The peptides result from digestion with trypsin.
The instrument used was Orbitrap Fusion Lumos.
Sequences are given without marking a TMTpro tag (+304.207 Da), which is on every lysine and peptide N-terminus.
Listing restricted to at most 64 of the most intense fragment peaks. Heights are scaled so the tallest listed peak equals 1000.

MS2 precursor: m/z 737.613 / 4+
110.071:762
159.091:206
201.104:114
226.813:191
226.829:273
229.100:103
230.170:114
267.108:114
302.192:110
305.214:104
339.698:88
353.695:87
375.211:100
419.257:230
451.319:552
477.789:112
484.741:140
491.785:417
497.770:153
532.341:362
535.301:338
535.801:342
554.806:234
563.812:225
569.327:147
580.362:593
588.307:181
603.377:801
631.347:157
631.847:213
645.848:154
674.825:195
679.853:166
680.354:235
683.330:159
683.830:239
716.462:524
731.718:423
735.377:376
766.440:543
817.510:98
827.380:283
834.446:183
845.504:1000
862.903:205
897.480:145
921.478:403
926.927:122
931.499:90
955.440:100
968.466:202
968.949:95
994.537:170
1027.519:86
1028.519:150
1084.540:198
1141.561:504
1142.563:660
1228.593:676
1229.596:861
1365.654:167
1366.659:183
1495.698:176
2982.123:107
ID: YTHFDAGTHGFN(deam)AQTPMWEK, 90%
Calculated mass: 2946.4256 Da | Matched intensity: 26% | Bond coverage: 11 of 19 | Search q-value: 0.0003 | Measured neutral mass: 2946.423 Da
Fragment ions: 110.071 -> Imm-H, 159.091 -> Imm-W, 305.214 -> intact tag, 353.695 -> b3^2, 375.211 -> y3-NH3^2, 451.319 -> y1, 484.741 -> b5^2, 497.770 -> y5^2, 569.327 -> b2, 580.362 -> y2, 766.440 -> y3, 827.380 -> b12^2, 862.903 -> b13^2, 897.480 -> y4, 926.927 -> b14^2, 968.466 -> b5, 968.949 -> b15-NH3^2, 994.537 -> y5